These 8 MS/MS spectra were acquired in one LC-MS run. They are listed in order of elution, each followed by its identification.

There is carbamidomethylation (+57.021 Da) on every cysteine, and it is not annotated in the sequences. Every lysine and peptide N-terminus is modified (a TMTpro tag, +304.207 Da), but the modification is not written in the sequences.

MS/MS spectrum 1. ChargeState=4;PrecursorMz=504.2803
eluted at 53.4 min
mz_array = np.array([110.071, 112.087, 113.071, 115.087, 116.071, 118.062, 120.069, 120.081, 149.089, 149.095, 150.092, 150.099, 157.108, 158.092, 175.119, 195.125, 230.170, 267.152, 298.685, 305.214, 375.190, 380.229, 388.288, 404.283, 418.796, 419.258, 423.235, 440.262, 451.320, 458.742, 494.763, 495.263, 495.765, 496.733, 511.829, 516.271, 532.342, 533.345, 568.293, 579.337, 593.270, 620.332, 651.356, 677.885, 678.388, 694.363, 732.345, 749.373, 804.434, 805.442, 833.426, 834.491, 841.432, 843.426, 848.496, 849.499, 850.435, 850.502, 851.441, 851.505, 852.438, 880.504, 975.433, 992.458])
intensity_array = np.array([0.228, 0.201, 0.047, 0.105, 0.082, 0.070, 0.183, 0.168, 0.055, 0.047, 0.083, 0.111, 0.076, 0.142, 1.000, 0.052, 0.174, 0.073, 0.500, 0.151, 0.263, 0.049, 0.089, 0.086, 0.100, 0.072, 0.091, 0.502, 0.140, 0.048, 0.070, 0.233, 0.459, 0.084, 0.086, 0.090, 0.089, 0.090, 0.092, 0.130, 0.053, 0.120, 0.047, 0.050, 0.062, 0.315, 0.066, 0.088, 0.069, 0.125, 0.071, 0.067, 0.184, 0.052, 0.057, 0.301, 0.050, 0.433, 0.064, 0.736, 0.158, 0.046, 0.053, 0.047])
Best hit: VKADQDSEAMRR (very strong)
Elemental formula: C71[13C]14H146N22[15N]4O27S
Theoretical neutral mass: 2013.0923 Da
Explained intensity: 27%
Bond coverage: 6 of 11
Fragment assignments: 112.087 -> immonium R-NH3, 157.108 -> y(1)-H2O+, 158.092 -> y(1)-NH3+, 175.119 -> y(1)+, 267.152 -> y(4)++, 305.214 -> whole tag, 375.190 -> y(6)++, 404.283 -> b(1)+, 418.796 -> b(2)++, 496.733 -> y(8)++, 511.829 -> b(4)++, 516.271 -> y(4)-NH3+, 732.345 -> y(6)-NH3+, 749.373 -> y(6)+, 975.433 -> y(8)-NH3+, 992.458 -> y(8)+

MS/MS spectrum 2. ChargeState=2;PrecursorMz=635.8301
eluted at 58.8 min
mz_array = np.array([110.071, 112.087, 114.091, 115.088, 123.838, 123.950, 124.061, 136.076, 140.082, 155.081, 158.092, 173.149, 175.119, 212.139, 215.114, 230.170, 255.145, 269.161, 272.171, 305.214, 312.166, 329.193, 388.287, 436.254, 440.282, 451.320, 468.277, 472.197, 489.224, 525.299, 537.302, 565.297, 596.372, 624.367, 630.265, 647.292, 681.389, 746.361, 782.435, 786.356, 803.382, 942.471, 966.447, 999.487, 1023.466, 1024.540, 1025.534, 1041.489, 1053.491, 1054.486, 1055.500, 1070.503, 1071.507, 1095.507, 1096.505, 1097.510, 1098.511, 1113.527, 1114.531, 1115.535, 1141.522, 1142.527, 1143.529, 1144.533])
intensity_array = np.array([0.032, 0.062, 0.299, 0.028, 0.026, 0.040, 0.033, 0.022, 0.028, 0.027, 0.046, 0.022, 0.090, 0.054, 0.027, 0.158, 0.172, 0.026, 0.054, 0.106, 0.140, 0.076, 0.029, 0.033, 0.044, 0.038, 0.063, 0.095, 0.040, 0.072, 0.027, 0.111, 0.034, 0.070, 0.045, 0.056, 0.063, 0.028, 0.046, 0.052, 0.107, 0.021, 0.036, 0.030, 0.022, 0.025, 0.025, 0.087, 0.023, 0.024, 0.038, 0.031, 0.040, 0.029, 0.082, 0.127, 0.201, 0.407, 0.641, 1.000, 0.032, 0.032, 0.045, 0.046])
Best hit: YGVGTCGPR (very strong)
Elemental formula: C48[13C]7H88N14[15N]2O16S
Theoretical neutral mass: 1269.6460 Da
Explained intensity: 29%
Bond coverage: 8 of 8
Fragment assignments: 112.087 -> immonium R-NH3, 136.076 -> immonium Y, 158.092 -> y(1)-NH3+, 175.119 -> y(1)+, 255.145 -> y(2)-NH3+, 272.171 -> y(2)+, 305.214 -> whole tag, 312.166 -> y(3)-NH3+, 329.193 -> y(3)+, 440.282 -> a(1)+, 468.277 -> b(1)+, 472.197 -> y(4)-NH3+, 489.224 -> y(4)+, 525.299 -> b(2)+, 596.372 -> a(3)+, 624.367 -> b(3)+, 630.265 -> y(6)-NH3+, 647.292 -> y(6)+, 681.389 -> b(4)+, 746.361 -> y(7)+, 782.435 -> b(5)+, 786.356 -> y(8)-NH3+, 803.382 -> y(8)+, 942.471 -> b(6)+, 999.487 -> b(7)+

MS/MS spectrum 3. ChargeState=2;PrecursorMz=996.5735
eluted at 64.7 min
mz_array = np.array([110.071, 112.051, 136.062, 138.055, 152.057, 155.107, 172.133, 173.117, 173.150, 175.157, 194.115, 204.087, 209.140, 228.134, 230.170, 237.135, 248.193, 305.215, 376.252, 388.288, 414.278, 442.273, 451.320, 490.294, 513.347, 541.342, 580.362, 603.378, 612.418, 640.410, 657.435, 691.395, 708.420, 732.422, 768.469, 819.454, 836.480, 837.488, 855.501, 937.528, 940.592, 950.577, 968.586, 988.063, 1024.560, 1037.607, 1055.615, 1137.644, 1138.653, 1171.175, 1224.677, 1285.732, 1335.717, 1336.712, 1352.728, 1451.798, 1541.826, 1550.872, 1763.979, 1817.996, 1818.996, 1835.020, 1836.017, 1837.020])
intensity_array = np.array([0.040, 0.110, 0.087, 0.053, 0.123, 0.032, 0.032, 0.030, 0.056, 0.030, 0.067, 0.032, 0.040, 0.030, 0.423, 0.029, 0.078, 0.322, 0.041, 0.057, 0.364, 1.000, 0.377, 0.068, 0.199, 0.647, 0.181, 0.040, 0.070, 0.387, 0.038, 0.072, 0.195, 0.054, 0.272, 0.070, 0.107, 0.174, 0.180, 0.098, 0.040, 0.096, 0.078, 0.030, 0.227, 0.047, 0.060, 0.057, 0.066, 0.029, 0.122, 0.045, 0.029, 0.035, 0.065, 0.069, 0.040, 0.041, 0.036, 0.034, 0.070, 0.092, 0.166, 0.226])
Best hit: HVVQSISTQQEK (very strong)
Elemental formula: C74[13C]14H148N20[15N]4O27
Theoretical neutral mass: 1991.1297 Da
Explained intensity: 73%
Bond coverage: 11 of 11
Fragment assignments: 110.071 -> immonium H, 228.134 -> int(VQ), 305.215 -> whole tag, 414.278 -> a(1)+, 442.273 -> b(1)+, 451.320 -> y(1)+, 513.347 -> a(2)+, 541.342 -> b(2)+, 580.362 -> y(2)+, 612.418 -> a(3)+, 640.410 -> b(3)+, 691.395 -> y(3)-NH3+, 708.420 -> y(3)+, 768.469 -> b(4)+, 819.454 -> y(4)-NH3+, 836.480 -> y(4)+, 837.488 -> b(5)-H2O+, 855.501 -> b(5)+, 937.528 -> y(5)+, 940.592 -> a(6)+, 950.577 -> b(6)-H2O+, 968.586 -> b(6)+, 988.063 -> precursor-NH3++, 1024.560 -> y(6)+, 1037.607 -> b(7)-H2O+, 1055.615 -> b(7)+, 1137.644 -> y(7)+, 1138.653 -> b(8)-H2O+, 1224.677 -> y(8)+, 1335.717 -> y(9)-NH3+, 1336.712 -> y(9)-NH3+ isotope, 1352.728 -> y(9)+, 1451.798 -> y(10)+, 1541.826 -> b(11)+, 1550.872 -> y(11)+

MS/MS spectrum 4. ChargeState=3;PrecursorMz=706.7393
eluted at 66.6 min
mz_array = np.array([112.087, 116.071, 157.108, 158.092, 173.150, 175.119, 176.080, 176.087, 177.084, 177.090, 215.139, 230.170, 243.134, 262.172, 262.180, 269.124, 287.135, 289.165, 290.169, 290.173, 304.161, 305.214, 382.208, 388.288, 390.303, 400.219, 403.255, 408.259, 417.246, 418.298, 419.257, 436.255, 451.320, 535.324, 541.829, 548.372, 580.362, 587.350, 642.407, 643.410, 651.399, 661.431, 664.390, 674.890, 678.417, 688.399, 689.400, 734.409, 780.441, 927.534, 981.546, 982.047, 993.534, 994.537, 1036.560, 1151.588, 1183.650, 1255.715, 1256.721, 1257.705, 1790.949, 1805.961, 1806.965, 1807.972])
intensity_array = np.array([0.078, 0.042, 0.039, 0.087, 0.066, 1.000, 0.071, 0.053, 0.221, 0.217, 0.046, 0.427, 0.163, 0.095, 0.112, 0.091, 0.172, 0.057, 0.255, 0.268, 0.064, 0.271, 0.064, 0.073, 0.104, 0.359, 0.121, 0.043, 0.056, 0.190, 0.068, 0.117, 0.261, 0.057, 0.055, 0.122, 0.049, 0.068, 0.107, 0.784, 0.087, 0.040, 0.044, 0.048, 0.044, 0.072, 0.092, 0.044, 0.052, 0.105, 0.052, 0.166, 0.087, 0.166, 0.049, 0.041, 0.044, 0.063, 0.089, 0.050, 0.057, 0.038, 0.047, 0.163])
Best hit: MVKDQQEAEK (strong)
Elemental formula: C73[13C]21H159N17[15N]6O28S
Theoretical neutral mass: 2117.1972 Da
Explained intensity: 14%
Bond coverage: 8 of 9
Fragment assignments: 305.214 -> whole tag, 382.208 -> y(4)-NH3++, 408.259 -> a(1)+, 436.255 -> b(1)+, 451.320 -> y(1)+, 535.324 -> b(2)+, 541.829 -> b(4)++, 580.362 -> y(2)+, 651.399 -> y(3)+, 734.409 -> b(7)++, 780.441 -> y(4)+, 1036.560 -> y(6)+, 1151.588 -> y(7)+

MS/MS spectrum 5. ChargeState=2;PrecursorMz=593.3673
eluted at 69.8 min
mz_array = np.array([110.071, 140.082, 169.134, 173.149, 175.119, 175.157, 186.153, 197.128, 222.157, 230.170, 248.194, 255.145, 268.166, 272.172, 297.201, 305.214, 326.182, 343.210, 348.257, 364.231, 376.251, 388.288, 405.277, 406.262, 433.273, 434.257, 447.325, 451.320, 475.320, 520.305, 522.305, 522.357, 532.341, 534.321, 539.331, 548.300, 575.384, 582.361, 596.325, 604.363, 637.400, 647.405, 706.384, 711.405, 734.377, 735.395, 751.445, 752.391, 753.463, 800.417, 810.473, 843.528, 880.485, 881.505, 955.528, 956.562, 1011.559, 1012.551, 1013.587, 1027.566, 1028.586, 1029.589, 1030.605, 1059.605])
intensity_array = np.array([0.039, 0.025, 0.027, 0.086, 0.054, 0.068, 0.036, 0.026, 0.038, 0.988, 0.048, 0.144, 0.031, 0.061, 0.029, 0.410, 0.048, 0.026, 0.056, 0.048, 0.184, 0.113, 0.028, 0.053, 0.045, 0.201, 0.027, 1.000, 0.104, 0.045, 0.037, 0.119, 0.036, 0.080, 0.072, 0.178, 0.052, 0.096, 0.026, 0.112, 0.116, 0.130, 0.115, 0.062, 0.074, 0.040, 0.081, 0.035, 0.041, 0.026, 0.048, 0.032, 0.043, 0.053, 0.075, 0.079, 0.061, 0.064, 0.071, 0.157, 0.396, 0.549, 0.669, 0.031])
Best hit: QTLPVAPR (strong)
Elemental formula: C47[13C]7H93N13[15N]2O14
Theoretical neutral mass: 1184.7202 Da
Explained intensity: 15%
Bond coverage: 6 of 7
Fragment assignments: 175.119 -> y(1)+, 255.145 -> y(2)-NH3+, 272.172 -> y(2)+, 305.214 -> whole tag, 326.182 -> y(3)-NH3+, 343.210 -> y(3)+, 405.277 -> a(1)+, 433.273 -> b(1)+, 522.305 -> y(5)-NH3+, 534.321 -> b(2)+, 539.331 -> y(5)+, 647.405 -> b(3)+, 753.463 -> y(7)+, 843.528 -> b(5)+

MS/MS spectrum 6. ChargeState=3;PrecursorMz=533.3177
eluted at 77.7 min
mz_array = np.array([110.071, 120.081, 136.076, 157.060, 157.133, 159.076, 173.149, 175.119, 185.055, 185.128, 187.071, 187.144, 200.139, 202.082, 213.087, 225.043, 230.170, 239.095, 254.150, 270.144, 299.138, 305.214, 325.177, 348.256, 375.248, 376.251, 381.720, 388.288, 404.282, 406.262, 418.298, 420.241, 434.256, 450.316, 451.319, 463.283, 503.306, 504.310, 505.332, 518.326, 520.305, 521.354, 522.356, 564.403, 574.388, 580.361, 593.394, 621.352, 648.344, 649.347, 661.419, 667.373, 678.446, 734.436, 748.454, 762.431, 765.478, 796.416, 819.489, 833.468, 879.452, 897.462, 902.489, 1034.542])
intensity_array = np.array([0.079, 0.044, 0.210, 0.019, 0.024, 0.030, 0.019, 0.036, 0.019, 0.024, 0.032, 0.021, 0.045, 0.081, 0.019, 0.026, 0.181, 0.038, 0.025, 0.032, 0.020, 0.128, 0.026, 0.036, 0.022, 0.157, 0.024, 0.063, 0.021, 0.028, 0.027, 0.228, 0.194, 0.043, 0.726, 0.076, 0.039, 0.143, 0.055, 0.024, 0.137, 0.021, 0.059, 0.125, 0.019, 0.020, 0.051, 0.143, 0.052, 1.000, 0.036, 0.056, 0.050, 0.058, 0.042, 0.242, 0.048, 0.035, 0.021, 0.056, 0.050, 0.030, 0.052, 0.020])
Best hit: ASGELASNIK (very strong)
Elemental formula: C57[13C]14H122N14[15N]4O22
Theoretical neutral mass: 1596.9332 Da
Explained intensity: 61%
Bond coverage: 9 of 9
Fragment assignments: 157.133 -> int(LA-CO), 159.076 -> int(AS), 185.128 -> int(LA), 187.071 -> int(GE), 202.082 -> int(SN), 305.214 -> whole tag, 348.256 -> a(1)+, 376.251 -> b(1)+, 451.319 -> y(1)+, 463.283 -> b(2)+, 520.305 -> b(3)+, 564.403 -> y(2)+, 621.352 -> a(4)+, 649.347 -> b(4)+, 661.419 -> y(3)-NH3+, 678.446 -> y(3)+, 734.436 -> a(5)+, 748.454 -> y(4)-NH3+, 762.431 -> b(5)+, 765.478 -> y(4)+, 819.489 -> y(5)-NH3+, 833.468 -> b(6)+, 902.489 -> b(7)-H2O+, 1034.542 -> b(8)+

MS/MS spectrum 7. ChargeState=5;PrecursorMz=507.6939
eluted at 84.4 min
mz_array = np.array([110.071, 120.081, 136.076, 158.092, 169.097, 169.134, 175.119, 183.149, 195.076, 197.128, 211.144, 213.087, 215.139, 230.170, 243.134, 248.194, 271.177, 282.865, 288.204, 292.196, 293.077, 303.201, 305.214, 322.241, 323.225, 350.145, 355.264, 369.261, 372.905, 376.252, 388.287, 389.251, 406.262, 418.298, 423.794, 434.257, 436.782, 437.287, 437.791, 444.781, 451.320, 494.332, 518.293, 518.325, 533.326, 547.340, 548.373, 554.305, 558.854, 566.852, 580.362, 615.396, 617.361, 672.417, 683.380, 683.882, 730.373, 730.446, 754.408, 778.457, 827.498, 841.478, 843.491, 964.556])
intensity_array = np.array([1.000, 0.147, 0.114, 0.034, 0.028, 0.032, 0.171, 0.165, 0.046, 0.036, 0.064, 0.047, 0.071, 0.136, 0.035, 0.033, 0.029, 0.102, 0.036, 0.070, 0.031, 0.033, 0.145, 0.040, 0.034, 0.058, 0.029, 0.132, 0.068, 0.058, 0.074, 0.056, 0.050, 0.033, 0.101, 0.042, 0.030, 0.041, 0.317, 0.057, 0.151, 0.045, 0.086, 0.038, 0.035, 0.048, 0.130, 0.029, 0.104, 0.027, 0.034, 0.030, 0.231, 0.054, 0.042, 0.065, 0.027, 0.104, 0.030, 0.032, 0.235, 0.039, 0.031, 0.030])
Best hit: HVRVM(+15.99)AGALEGDIFIGPK (strong)
Elemental formula: C102[13C]14H190N26[15N]4O30S
Theoretical neutral mass: 2533.4336 Da
Explained intensity: 31%
Bond coverage: 4 of 17
Fragment assignments: 110.071 -> immonium H, 120.081 -> immonium F, 271.177 -> b(2)++, 303.201 -> y(3)++, 305.214 -> whole tag, 451.320 -> y(1)+, 548.373 -> y(2)+, 683.882 -> b(10)-H2O++

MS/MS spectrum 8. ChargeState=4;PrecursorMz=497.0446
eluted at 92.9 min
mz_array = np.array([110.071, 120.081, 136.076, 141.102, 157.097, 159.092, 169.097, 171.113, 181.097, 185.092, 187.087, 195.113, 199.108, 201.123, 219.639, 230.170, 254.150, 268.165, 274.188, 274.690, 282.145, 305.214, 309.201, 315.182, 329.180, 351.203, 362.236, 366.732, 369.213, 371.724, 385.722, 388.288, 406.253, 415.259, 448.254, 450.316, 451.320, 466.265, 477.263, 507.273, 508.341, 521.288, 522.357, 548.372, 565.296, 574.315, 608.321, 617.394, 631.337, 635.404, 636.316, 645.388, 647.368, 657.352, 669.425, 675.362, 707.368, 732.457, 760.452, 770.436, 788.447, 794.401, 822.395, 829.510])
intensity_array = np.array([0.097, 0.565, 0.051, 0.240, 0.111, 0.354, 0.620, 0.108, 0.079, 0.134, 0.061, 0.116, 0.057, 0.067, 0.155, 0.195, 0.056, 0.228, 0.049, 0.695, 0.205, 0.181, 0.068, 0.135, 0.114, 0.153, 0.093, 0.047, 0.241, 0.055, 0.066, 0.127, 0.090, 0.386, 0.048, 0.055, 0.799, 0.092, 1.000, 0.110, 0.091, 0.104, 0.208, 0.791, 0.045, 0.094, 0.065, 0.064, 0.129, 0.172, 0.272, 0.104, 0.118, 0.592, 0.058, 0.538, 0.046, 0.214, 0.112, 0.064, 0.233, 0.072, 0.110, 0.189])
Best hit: GDPTLPAVTPPSPK (very strong)
Elemental formula: C78[13C]14H151N17[15N]4O26
Theoretical neutral mass: 1984.1490 Da
Explained intensity: 70%
Bond coverage: 10 of 13
Fragment assignments: 141.102 -> int(PA-CO), 157.097 -> int(PS-CO), 169.097 -> int(PA), 171.113 -> int(AV), 181.097 -> int(PT-H2O), 185.092 -> int(PS), 195.113 -> int(PP), 199.108 -> int(PT), 201.123 -> int(VT), 268.165 -> int(PAV), 274.690 -> y(2)++, 282.145 -> int(PPS), 305.214 -> whole tag, 309.201 -> y(3)-H2O++, 362.236 -> b(1)+, 366.732 -> y(4)++, 369.213 -> int(PAVT), 406.253 -> y(5)-H2O++, 415.259 -> y(5)++, 451.320 -> y(1)+, 466.265 -> int(PAVTP), 477.263 -> b(2)+, 548.372 -> y(2)+, 574.315 -> b(3)+, 617.394 -> y(3)-H2O+, 635.404 -> y(3)+, 647.368 -> a(4)+, 657.352 -> b(4)-H2O+, 675.362 -> b(4)+, 732.457 -> y(4)+, 760.452 -> a(5)+, 770.436 -> b(5)-H2O+, 788.447 -> b(5)+, 829.510 -> y(5)+

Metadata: Material from Homo sapiens was analysed. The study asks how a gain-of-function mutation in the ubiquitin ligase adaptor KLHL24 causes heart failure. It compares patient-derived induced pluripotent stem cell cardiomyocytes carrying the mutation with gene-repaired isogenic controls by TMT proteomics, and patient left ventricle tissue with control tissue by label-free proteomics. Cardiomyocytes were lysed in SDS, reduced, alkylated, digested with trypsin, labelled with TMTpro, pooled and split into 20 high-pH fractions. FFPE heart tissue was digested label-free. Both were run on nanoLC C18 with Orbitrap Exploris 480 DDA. Proteins were proteolysed with trypsin. Instrument: Orbitrap Exploris 480 (fragmentation by HCD).